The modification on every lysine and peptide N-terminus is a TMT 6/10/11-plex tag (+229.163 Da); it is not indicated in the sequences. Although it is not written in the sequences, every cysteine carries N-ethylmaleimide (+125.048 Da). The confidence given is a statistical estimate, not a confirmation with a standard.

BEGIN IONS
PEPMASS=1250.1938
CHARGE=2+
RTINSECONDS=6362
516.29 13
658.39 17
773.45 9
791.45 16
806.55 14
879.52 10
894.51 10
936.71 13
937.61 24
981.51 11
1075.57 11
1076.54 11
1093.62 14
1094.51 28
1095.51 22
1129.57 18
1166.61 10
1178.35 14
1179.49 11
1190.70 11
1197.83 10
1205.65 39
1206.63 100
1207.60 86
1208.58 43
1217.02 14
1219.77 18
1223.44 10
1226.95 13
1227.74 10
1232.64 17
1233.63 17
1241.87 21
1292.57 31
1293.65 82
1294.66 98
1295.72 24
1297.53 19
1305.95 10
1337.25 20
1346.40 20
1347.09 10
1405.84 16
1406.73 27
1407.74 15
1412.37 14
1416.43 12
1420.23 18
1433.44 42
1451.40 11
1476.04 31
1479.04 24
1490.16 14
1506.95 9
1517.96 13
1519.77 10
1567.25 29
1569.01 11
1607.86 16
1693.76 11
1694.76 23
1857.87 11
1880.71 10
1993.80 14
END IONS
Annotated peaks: none made
Rank 1: unassigned
Precursor neutral mass: 2498.373 Da

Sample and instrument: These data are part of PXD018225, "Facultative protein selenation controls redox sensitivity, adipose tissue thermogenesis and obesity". The sample material stems from Mus musculus. The protein sample was treated with trypsin for digestion. Fragmentation by CID; spectra measured on LTQ Orbitrap Velos. Low-resolution MS/MS; allow 0.5 m/z on fragment masses.